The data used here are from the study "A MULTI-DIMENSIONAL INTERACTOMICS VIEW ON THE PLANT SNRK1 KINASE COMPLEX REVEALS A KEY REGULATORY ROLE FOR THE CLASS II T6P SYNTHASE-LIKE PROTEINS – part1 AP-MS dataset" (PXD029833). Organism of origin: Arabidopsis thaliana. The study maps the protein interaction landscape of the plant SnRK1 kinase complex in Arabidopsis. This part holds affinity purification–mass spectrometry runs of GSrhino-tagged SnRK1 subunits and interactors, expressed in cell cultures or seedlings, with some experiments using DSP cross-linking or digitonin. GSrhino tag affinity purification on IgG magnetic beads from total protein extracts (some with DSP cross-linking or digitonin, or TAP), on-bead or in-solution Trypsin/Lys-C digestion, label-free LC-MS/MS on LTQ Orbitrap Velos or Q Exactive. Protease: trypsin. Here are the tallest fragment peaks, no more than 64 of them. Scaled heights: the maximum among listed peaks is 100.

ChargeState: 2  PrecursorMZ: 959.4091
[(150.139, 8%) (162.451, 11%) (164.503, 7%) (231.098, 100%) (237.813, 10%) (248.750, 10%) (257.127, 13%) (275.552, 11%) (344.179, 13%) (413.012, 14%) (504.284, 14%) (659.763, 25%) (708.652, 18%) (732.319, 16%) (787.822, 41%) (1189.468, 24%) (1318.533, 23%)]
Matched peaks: 231.098 [y2], 344.179 [y3], 1189.468 [b11], 1318.533 [b12], 659.763 [b12^2], 787.822 [b14^2], 257.127 [int. QQ]
Candidate: IGHESSENGDYEQQIPD (0.90)
Chemical formula: C79H116N22O34 | Theoretical neutral mass: 1916.8024 Da | Explained intensity: 67% | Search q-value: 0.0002